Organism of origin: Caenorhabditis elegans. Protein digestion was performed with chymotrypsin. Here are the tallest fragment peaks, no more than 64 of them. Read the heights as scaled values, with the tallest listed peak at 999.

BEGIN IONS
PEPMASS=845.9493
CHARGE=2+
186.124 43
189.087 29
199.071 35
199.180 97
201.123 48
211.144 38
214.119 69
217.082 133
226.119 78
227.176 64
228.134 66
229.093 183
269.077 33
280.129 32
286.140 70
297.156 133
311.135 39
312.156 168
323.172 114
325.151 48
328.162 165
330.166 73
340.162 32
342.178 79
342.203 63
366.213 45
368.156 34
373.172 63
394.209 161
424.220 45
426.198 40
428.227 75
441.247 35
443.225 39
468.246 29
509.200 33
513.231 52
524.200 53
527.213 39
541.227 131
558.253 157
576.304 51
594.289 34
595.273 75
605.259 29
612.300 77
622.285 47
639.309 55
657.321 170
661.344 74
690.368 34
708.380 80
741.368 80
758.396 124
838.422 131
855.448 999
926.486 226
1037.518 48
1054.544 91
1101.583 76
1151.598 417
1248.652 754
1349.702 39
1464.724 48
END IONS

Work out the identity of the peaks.
661.34 is y5; 758.40 is y6; 855.45 is y7; 428.23 is y7^2; 926.49 is y8; 1054.54 is y9; 1151.60 is y10; 576.30 is y10^2; 1248.65 is y11; 1349.70 is y12; 1464.72 is y13; 227.18 is b2; 342.20 is b3; 741.37 is y6-NH3; 838.42 is y7-NH3; 1037.52 is y9-NH3; 199.18 is a2; 189.09 is internal DT-CO; 199.07 is internal DT-H2O; 217.08 is internal DT; 226.12 is internal PQ; 297.16 is internal PQA; 312.16 is internal LDT-H2O; 323.17 is internal PPQ; 330.17 is internal LDT; 340.16 is internal PNQ; 394.21 is internal PPQA; 424.22 is internal TPPQ; 690.37 is internal PPPNQR

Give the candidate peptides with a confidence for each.
* ILDTPPQAPPPNQRF (prob. 0.99)

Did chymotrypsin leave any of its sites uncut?
1 altogether: after L2.

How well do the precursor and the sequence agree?
The error is +0.1 ppm relative to the theoretical m/z of 845.9492.

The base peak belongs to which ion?
The peak at m/z 855.448 belongs to y7, i.e. the last 7 residues (PPPNQRF), charge 1+.

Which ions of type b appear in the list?
b2 and b3.